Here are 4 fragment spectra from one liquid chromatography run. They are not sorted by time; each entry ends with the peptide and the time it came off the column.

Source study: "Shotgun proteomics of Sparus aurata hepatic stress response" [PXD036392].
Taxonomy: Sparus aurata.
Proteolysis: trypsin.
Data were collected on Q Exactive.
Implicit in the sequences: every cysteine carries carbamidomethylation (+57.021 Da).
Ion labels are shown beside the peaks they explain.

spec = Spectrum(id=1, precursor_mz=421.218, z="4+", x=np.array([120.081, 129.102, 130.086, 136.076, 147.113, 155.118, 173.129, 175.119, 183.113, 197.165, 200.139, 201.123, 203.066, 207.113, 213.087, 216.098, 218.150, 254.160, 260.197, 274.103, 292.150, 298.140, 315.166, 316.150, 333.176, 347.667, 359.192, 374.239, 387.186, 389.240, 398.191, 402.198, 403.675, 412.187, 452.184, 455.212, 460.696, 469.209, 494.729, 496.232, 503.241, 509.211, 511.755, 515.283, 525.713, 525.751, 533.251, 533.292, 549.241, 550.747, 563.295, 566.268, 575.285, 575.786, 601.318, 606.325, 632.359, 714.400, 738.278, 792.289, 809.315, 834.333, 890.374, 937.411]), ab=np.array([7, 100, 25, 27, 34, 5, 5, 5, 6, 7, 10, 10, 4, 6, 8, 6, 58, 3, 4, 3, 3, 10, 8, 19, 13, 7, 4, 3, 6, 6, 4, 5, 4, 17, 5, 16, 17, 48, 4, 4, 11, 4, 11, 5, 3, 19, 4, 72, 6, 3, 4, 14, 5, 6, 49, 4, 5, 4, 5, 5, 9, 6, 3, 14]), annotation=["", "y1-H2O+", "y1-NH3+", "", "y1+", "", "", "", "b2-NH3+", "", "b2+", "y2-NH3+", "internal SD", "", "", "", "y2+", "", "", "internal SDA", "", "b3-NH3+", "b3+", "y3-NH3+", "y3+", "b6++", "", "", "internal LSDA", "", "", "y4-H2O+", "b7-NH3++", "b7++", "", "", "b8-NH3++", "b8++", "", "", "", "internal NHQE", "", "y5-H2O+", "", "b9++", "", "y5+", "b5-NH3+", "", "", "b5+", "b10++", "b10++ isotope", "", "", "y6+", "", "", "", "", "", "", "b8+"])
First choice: KADNHQENLVLSDAK - 99%
RT (min): 24.8

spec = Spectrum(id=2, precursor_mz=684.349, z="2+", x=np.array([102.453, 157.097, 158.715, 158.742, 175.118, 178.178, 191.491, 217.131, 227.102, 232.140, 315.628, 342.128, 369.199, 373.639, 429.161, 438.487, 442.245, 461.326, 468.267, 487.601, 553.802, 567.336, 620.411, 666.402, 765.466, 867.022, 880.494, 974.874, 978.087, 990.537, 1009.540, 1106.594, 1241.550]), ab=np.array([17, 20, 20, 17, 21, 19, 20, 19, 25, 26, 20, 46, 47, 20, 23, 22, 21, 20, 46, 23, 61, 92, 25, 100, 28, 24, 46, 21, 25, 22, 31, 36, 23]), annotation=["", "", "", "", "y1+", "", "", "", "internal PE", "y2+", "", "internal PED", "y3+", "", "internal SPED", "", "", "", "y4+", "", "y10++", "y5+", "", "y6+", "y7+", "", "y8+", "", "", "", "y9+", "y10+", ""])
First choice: SSSPEDVVVVHGR - 99%
RT (min): 32.2

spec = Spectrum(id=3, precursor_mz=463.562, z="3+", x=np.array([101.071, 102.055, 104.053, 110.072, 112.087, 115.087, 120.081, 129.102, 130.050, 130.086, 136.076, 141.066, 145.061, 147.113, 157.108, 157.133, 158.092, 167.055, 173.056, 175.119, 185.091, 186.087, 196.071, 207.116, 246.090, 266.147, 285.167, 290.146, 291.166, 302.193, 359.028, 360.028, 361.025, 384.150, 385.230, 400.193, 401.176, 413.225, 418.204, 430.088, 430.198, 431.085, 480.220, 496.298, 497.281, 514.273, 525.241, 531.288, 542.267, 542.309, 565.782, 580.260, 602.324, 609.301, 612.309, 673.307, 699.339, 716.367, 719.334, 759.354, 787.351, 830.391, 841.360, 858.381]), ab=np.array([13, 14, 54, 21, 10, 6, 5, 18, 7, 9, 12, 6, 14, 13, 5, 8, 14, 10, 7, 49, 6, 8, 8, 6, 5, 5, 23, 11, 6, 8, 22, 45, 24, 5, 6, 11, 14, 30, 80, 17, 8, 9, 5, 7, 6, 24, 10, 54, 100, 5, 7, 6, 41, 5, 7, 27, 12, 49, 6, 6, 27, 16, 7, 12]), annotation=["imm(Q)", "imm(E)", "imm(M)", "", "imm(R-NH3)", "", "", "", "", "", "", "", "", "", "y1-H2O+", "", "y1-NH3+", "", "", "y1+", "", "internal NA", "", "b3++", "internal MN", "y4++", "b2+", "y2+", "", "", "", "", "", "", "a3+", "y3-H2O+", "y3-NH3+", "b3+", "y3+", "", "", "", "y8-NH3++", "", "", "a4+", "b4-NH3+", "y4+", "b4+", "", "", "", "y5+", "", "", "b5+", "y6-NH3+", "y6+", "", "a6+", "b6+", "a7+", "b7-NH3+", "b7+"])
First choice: RQQEMNALQDR - 99%
RT (min): 22.1

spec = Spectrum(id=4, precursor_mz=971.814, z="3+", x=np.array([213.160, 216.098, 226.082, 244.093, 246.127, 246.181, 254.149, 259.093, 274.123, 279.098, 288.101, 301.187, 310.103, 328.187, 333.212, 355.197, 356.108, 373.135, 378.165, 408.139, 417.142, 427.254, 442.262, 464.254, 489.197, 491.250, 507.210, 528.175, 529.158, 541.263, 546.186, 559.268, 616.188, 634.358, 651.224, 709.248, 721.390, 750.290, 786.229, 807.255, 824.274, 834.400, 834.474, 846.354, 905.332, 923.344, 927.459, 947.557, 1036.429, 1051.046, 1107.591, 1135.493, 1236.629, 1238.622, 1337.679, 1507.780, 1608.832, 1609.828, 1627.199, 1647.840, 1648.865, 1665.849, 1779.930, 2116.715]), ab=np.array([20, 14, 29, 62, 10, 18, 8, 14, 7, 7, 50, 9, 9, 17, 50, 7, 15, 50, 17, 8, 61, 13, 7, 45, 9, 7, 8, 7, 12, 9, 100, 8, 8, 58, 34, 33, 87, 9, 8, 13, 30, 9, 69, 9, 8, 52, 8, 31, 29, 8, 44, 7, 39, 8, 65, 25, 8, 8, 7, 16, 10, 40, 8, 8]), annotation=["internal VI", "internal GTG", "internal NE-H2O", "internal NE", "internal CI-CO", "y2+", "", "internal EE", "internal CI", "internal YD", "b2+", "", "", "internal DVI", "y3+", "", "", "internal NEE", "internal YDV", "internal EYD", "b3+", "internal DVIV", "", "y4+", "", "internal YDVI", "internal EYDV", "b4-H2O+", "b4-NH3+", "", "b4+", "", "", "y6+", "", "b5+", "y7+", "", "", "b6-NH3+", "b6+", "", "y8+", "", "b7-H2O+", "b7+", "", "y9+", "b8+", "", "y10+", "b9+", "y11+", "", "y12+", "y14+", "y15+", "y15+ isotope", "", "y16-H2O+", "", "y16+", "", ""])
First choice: (ac)-MNEEYDVIVLGTGLTECILSGIMSVK - 99%
RT (min): 159.0